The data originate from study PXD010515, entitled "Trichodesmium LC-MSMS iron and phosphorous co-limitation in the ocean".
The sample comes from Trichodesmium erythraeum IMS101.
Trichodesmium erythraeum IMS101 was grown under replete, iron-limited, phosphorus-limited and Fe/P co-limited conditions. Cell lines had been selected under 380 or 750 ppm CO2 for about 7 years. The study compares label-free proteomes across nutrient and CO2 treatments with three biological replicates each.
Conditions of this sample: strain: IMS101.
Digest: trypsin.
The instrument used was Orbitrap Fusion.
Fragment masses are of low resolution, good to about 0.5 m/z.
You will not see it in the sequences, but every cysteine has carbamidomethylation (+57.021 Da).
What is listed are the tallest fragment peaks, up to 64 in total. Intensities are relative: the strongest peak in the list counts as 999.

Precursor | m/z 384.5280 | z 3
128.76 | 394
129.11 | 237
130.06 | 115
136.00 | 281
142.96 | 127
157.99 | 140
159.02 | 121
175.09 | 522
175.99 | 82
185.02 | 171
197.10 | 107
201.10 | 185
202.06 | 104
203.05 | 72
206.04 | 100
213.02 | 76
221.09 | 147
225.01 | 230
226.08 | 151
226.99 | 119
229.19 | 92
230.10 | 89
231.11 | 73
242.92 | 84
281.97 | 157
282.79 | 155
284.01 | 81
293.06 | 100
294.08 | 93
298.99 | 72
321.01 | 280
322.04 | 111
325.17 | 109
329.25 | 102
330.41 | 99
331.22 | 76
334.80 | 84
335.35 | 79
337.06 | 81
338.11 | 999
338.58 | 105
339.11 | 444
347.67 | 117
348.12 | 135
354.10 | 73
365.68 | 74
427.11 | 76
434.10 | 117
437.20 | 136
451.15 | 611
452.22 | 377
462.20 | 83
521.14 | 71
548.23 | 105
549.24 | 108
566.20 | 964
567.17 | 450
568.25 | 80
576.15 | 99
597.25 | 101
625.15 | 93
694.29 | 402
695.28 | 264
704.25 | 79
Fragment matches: 175.09 y1, 338.11 y2, 451.15 y3, 566.20 y4, 694.29 y5, 348.12 y5++, 462.20 y7++, 157.99 y1-NH3, 213.02 b2-NH3, 136.00 immonium Y, 567.17 y4 isotope
ID: NDDIKDLYR, near certain
Modifications: none; Elemental formula: C49H78N14O18; Precursor mass error: +0.3 ppm; Share of listed intensity explained: 40%; From protein: Fungal lipase-type domain-containing protein (Tery_3825, Q10Y05); Residues the ladder does not order: N1-D2, D3-I4